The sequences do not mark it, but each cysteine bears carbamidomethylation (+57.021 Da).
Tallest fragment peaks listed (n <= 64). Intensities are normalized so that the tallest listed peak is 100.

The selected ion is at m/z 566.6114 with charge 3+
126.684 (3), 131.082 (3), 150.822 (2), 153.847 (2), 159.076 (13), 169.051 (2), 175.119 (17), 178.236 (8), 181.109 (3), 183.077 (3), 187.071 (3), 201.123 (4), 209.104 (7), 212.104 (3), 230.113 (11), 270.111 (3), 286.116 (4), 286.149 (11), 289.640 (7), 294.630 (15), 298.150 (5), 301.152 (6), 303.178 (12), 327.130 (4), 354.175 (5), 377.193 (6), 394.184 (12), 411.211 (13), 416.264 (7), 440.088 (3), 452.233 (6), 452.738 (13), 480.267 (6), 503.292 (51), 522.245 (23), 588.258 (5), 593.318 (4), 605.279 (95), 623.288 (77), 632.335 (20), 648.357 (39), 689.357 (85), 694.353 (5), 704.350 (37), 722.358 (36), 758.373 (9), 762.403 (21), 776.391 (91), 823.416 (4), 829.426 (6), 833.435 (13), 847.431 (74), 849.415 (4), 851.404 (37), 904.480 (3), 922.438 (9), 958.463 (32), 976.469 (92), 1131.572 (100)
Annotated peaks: 175.119 = y1 +R, 303.178 = y2 +Q, 416.264 = y3 +L, 503.292 = y4 +S, 632.335 = y5 +E, 689.357 = y6 +G, 776.391 = y7 +S, 847.431 = y8 +A, 976.469 = y9 +E, 209.104 = b2 +AH, 394.184 = b4 +AN, 522.245 = b5 +Q, 623.288 = b6 +T, 722.358 = b7 +V, 851.404 = b8 +E, 922.438 = b9 +A, 286.149 = y2-17, 758.373 = y7-18, 829.426 = y8-18, 958.463 = y9-18, 605.279 = b6-18, 704.350 = b7-18, 181.109 = a2, 849.415 = p(2+), 131.082 = AS-28 internal, 159.076 = AS internal, 187.071 = GE internal, 201.123 = TV internal, 212.104 = QT-18 internal, 230.113 = QT internal
Leading candidate: AHANQTVEASGESLQR
Posterior probability: 99%
Mods: none
Chemical formula: C68H112N24O27
Error: -0.3 ppm
Intensity explained: 74%
Bonds covered: 13 of 15
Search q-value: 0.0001
Protein match: Translation initiation factor eIF2B subunit beta (LOC113492244, A0A7E5VAX0)
Protein positions: 98-113
Residues whose order the peaks leave open: A1-H2, A3-N4

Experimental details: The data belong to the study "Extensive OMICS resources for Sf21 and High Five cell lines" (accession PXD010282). The study covers Spodoptera frugiperda and Trichoplusia ni. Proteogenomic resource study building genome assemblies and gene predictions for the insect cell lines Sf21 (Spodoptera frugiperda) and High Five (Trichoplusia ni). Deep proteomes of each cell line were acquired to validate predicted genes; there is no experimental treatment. The sample: strain: High Five; material: cells; extract: tryptic peptides, high pH reversed-phase prefractionated; method: MaxQuant Andromeda peak list, HCD FTMS. Proteins were digested with trypsin. Fragment m/z values are singly charged equivalents where a charge could be assigned, and as recorded otherwise.